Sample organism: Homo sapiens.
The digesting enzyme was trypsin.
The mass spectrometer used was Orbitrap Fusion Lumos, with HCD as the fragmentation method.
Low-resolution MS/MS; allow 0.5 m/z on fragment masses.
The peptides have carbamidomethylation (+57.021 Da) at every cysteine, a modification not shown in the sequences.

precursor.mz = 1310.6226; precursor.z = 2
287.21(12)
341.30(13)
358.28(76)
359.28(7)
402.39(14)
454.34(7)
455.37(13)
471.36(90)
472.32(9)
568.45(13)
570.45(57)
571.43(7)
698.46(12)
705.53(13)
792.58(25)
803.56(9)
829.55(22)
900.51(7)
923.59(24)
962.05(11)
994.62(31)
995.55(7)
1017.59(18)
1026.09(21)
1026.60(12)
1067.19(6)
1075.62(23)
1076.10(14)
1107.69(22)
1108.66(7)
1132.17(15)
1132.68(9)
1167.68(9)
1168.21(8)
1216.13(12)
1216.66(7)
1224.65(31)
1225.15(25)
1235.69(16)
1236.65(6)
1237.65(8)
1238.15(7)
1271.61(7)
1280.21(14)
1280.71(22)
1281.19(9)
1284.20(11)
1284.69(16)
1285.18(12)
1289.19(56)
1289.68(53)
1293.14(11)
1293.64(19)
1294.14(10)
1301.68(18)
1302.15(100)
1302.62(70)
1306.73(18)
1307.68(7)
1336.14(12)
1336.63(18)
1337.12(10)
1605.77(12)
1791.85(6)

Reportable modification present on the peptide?
Yes, the peptide bears carbamylation on the N-terminus.

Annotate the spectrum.
b4 471.36
b3 358.28
b5 570.45
y23^2 1224.65
y9 994.62
y7 792.58
y8 923.59
y20^2 1075.62
y10 1107.69
b7 829.55
y19^2 1026.09
precursor-18^2 1301.68
y12 1306.73
y11 1235.69
y6 705.53
y3 341.30
y5 568.45
y4 455.37
y15 1605.77
b6 698.46
b2 287.21
y18^2 962.05
b4 iso1 472.32
y15^2 803.56
y22^2 1167.68
b23^2 1237.65
b4-17 454.34
y9 iso1 995.55
b8 900.51
b3 iso1 359.28
b5 iso1 571.43
y10 iso1 1108.66
y12 iso1 1307.68
y11 iso1 1236.65
y17 1791.85

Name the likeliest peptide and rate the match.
{"[+43.0058]-ENALVQMADGNQAQLAMSHLNGHK": 0.90}

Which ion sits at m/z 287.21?
m/z 287.21 is assigned as b2, that is, the first 2 residues (EN), charge 1+.

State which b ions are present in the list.
b2, b3, b4, b5, b6, b7, b8 and b23.

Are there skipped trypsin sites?
There are none.